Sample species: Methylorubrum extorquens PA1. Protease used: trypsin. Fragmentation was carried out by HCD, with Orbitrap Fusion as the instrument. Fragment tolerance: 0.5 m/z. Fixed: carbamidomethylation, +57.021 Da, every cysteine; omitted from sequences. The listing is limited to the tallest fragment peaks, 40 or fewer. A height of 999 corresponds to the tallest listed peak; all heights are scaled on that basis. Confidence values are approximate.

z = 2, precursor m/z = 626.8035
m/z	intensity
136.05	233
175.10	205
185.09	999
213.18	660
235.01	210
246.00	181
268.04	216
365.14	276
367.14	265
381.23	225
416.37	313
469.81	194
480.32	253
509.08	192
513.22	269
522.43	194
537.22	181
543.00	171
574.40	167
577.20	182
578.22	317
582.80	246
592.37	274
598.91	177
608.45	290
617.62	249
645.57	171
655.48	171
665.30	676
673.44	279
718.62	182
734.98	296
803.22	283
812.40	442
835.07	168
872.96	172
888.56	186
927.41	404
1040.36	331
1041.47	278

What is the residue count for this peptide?
A total of 11 residues.

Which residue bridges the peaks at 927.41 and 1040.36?
The spacing comes out at 112.95. That corresponds to leucine or isoleucine (L/I), residue mass 113.08.

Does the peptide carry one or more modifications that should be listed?
No.

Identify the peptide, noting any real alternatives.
{"IVIDFSGDACR": "high"}

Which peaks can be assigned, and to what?
  175.10 y1
  578.22 y5
  665.30 y6
  812.40 y7
  927.41 y8
  1040.36 y9
  213.18 b2
  185.09 a2
  1041.47 y9 isotope

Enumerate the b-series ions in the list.
b2.

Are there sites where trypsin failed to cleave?
Count: 0.